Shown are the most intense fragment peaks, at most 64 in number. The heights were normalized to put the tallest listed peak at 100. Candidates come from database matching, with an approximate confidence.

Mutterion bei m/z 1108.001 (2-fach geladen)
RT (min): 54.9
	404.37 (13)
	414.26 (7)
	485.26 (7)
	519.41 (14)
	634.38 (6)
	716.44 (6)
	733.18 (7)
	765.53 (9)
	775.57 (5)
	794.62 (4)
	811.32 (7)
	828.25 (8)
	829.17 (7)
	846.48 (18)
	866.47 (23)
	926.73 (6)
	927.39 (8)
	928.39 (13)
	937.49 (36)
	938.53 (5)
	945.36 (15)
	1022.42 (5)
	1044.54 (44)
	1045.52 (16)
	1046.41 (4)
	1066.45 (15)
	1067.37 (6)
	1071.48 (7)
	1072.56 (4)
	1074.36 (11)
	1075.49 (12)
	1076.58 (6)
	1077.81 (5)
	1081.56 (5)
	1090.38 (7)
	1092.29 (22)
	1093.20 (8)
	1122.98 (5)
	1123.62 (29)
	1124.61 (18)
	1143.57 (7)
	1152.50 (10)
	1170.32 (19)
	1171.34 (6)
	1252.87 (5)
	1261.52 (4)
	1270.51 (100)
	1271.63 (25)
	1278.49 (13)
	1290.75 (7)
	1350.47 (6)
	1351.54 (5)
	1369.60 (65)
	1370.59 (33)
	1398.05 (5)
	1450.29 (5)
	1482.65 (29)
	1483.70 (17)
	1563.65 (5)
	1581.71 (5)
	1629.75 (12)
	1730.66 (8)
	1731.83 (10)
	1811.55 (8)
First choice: APNSDTFIVFGEATMDDSAAR
Confidence: almost certain
Mods: none | Elemental formula: C94H143N25O35S | Calculated mass: 2213.9899 Da | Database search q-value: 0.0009 | Neutral mass: 2213.987 Da | Order not fixed by the main ion series: A1-D5, S18-R21
What each peak is: 404.37 is y4 | 519.41 is y5 | 634.38 is y6 | 765.53 is y7 | 866.47 is y8 | 937.49 is y9 | 1066.45 is y10 | 1123.62 is y11 | 1270.51 is y12 | 1369.60 is y13 | 1482.65 is y14 | 1629.75 is y15 | 1730.66 is y16 | 485.26 is b5 | 733.18 is b7 | 846.48 is b8 | 945.36 is b9 | 1092.29 is b10 | 1278.49 is b12 | 1581.71 is b15 | 716.44 is b7-NH3 | 828.25 is b8-H2O | 927.39 is b9-H2O | 928.39 is b9-NH3 | 1074.36 is b10-H2O | 1075.49 is b10-NH3 | 1261.52 is b12-NH3 | 1563.65 is b15-H2O | 938.53 is y9 13C | 1067.37 is y10 13C | 1076.58 is b10-NH3 13C | 1093.20 is b10 13C | 1124.61 is y11 13C | 1271.63 is y12 13C | 1370.59 is y13 13C | 1483.70 is y14 13C | 1731.83 is y16 13C

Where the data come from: Recorded for this sample: organism: Thraustochytrium sp; strain: ATCC 26185; material: cells; treatment: NaCl 0 g/L. The digesting enzyme was trypsin. Acquired with CID fragmentation. Expect fragment mass errors of up to 0.5 m/z.